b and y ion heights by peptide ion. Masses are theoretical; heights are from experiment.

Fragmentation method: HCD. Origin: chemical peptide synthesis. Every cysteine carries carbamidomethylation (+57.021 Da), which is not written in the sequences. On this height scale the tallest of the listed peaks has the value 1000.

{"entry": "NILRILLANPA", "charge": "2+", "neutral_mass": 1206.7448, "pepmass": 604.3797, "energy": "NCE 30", "mz": [1021.652,907.609,836.572,723.488,497.319,301.151,187.108], "RelativeIntensity": [548,193,112,90,42,88,1000], "ion": ["b9+","b8+","b7+","b6+","b4+","y3+","y2+"]}

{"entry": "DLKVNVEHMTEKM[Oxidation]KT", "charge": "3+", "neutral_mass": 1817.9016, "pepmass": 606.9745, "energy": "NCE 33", "mz": [1021.481,935.495,884.422,795.903,786.381,753.381,731.855,712.864,682.321,652.333,648.816,625.299,575.765,570.325,533.771,523.291,511.244,468.251,456.282,442.714,395.196,357.213,248.160,229.118,120.066], "RelativeIntensity": [116,78,307,574,83,552,1000,123,602,149,51,131,126,465,101,234,349,682,403,91,254,184,408,273,183], "ion": ["y8+","b8+","y7+","y13++","b13++","y6+","y12++","b12++","y11++","y5+","b11++","y10++","y9++","b5+","b9++","y4+","y8++","b8++","b4+","y7++","y3+","b3+","y2+","b2+","y1+"]}

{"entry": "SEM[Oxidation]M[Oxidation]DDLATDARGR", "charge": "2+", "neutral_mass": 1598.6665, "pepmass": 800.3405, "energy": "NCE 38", "mz": [974.501,859.474,746.390,675.353,574.306,545.268,487.754,459.279,430.241,373.699,364.117,232.140,217.082,175.119], "RelativeIntensity": [21,83,85,81,75,111,658,534,1000,52,72,166,254,126], "ion": ["y9+","y8+","y7+","y6+","y5+","y10++","y9++","y4+","y8++","y7++","b3+","y2+","b2+","y1+"]}

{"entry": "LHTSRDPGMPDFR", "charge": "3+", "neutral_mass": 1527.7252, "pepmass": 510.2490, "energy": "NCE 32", "mz": [995.473,864.432,819.382,722.329,710.358,708.328,665.308,639.798,604.280,589.275,534.267,498.240,437.214,432.720,410.195,355.683,352.198,322.187,267.637,251.150,175.119], "RelativeIntensity": [29,59,228,27,12,80,11,764,9,89,162,29,23,40,10,33,20,1000,59,407,78], "ion": ["b9+","b8+","y7+","y6+","b6+","y12++","y5+","y11++","b11++","y10++","y4+","b9++","y3+","b8++","y7++","b6++","b3+","y2+","y4++","b2+","y1+"]}

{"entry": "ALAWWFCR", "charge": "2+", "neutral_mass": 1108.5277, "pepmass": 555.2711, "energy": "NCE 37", "mz": [1038.498,935.423,925.414,854.377,668.297,482.218,442.245,335.150,256.166,185.128,175.119], "RelativeIntensity": [9,11,740,569,1000,389,24,114,134,653,197], "ion": ["y7+","b7+","y6+","y5+","y4+","y3+","b4+","y2+","b3+","b2+","y1+"]}

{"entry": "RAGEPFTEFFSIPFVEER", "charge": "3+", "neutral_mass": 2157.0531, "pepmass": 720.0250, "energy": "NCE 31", "mz": [1382.674,1269.590,1182.558,1123.578,1035.489,976.510,888.421,776.394,759.378,679.341,658.331,635.299,591.783,532.273,518.248,511.262,444.714,433.204,414.210,388.701,380.193,304.162,175.119], "RelativeIntensity": [31,58,18,71,159,156,336,1000,83,74,66,32,16,54,55,11,34,27,69,172,23,62,45], "ion": ["b12+","b11+","b10+","y9+","b9+","y8+","b8+","y6+","b7+","y5+","b6+","b11++","b10++","y4+","b9++","b5+","b8++","y3+","b4+","y6++","b7++","y2+","y1+"]}

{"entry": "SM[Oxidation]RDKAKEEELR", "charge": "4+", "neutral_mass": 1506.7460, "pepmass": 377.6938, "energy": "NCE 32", "mz": [803.426,675.331,546.288,474.245,437.735,425.233,417.246,402.217,373.200,288.203,175.119], "RelativeIntensity": [97,502,491,97,206,154,595,76,209,1000,788], "ion": ["y6+","y5+","y4+","y11+++","y7++","y10+++","y3+","y6++","y9+++","y2+","y1+"]}

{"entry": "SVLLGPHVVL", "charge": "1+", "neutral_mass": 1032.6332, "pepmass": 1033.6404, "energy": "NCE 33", "mz": [902.546,847.540,803.477,734.456,704.409,621.372,564.350,470.297,467.298,300.192,187.108], "RelativeIntensity": [365,94,886,138,1000,177,289,59,91,206,132], "ion": ["b9+","y8+","b8+","y7+","b7+","y6+","y5+","b5+","y4+","b3+","b2+"]}

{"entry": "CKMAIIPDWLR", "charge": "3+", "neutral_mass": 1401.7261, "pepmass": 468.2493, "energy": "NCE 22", "mz": [799.446,717.379,686.362,604.295,589.309,491.210,474.282,400.227,359.193,343.685,302.651,288.203,175.119], "RelativeIntensity": [20,221,1000,692,81,48,95,38,30,797,36,7,9], "ion": ["y6+","b6+","y5+","b5+","y4+","b4+","y3+","y6++","b6++","y5++","b5++","y2+","y1+"]}